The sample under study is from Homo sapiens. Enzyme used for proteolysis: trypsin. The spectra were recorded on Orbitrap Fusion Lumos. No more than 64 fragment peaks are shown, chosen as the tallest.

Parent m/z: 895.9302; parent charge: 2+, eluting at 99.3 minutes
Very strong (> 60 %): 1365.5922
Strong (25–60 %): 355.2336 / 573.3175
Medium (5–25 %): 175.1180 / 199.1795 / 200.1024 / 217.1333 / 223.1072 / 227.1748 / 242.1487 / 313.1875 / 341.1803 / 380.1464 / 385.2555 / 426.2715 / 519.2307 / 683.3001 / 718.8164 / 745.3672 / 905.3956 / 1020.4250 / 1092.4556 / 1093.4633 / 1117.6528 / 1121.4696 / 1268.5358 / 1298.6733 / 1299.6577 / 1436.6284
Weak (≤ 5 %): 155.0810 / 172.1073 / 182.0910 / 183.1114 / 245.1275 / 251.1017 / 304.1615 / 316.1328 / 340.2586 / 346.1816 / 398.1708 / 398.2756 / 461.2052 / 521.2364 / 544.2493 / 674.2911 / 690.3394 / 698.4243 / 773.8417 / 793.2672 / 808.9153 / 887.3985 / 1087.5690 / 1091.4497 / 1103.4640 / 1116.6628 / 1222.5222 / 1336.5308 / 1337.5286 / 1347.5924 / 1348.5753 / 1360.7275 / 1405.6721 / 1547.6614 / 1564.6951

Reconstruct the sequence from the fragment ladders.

The 2+ precursor ion, m/z 895.9302, has neutral mass 1789.846 Da.

y ladder from the C-terminus, baseline water + proton = 19.018:
y1 175.1180: +156.1002 = R
y? 573.3175: +398.1995 = an unread stretch
y? 745.3672: +172.0497 = a gap consistent with D + G
y? 905.3956: +160.0284 = C(+57.02)
y? 1020.4250: +115.0294 = D
y? 1121.4696: +101.0446 = T
y? 1268.5358: +147.0662 = F
y? 1365.5922: +97.0564 = P
y? 1436.6284: +71.0362 = A
y? 1564.6951: +128.0667 = Q
What is left from the last y ion to MH+: 226.16 = a gap consistent with L/I + L/I

Reading the b ions from the N-terminus, with a proton (1.007) as the start:
b2 227.1748: +226.1675 = a gap consistent with L/I + L/I
b3 355.2336: +128.0588 = Q
b4 426.2715: +71.0379 = A

Putting the steps together: <226.1675>QAPFTDC[+57.0215]<172.0497><398.1995>R. This is not a full sequence.

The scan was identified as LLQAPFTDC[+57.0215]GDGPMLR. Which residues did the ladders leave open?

- LL: calculated 226.168, observed 226.1675
- GD: calculated 172.048, observed 172.0497
- GPML: calculated 398.199, observed 398.1995
The peptide's calculated mass is 1789.849 Da.

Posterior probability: 98%
Peaks accounted for:
| m/z | ion |
|---|---|
| 1365.5922 | y12 |
| 573.3175 | y5 |
| 355.2336 | b3 |
| 1436.6284 | y13 |
| 905.3956 | y8 |
| 227.1748 | b2 |
| 1121.4696 | y10 |
| 683.3001 | y12 2+ |
| 199.1795 | a2 |
| 1020.4250 | y9 |
| 1268.5358 | y11 |
| 200.1024 | int. QA |
| 426.2715 | b4 |
| 242.1487 | int. LQ |
| 313.1875 | int. LQA |
| 217.1333 | int. PF-CO |
| 718.8164 | y13 2+ |
| 175.1180 | y1 |
| 745.3672 | y7 |
| 674.2911 | y12-H2O 2+ |
| 172.1073 | int. QA-CO |
| 1348.5753 | y12-NH3 |
| 773.8417 | y14-H2O 2+ |
| 1547.6614 | y14-NH3 |
| 1564.6951 | y14 |
| 245.1275 | int. PF |
| 1347.5924 | y12-H2O |
| 1103.4640 | y10-H2O |
| 155.0810 | int. GP |
| 398.2756 | a4 |
| 461.2052 | int. PFTD |